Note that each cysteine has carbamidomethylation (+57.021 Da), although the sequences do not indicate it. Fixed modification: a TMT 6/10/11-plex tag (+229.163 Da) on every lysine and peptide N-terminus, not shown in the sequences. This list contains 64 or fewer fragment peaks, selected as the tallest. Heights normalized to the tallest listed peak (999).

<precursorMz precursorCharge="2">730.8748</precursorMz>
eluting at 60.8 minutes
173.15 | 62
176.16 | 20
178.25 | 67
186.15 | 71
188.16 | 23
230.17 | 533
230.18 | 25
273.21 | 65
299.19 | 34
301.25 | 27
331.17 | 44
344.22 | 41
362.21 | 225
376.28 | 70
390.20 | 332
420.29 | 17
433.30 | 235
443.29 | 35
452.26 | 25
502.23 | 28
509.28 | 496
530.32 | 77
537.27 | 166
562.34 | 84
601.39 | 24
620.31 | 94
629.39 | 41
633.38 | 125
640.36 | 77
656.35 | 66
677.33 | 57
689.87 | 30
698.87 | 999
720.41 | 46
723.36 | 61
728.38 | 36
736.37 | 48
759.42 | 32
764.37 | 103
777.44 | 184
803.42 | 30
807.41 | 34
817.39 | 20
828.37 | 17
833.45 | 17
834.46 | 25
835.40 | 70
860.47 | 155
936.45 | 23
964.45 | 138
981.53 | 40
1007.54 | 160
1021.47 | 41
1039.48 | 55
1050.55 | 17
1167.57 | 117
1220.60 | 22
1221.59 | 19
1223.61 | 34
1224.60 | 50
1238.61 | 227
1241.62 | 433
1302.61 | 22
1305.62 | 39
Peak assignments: 376.28 y1 +K; 433.30 y2 +G; 562.34 y3 +E; 633.38 y4 +A; 720.41 y5 +S; 777.44 y6 +G; 390.20 b1 +C; 537.27 b2 +F; 828.37 b5 +M[Oxidation]GS; 759.42 y6-H2O; 860.47 y7-CH4SO; 1007.54 y8-CH4SO; 620.31 b3-CH4SO; 677.33 b4-CH4SO; 764.37 b5-CH4SO; 835.40 b6-CH4SO; 964.45 b7-CH4SO; 1021.47 b8-CH4SO; 362.21 a1; 509.28 a2; 698.87 prec-CH4SO++; 230.17 intact tag
Proposed sequence: CFM[Oxidation]GSAEGK
P(correct): 0.99
Modified residues: oxidation on M3; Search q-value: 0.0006; Measured neutral mass: 1459.735 Da; Order not fixed by the main ion series: none

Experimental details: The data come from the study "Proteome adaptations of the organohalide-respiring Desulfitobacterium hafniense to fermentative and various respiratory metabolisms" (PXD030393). organism=Desulfitobacterium hafniense DCB-2. Recorded for this sample: strain: DCB-2; material: cells; extract: OFF-Gel peptide fraction; fraction: 06. Protease used: trypsin. Fragmentation: HCD; instrument: Orbitrap Fusion Lumos.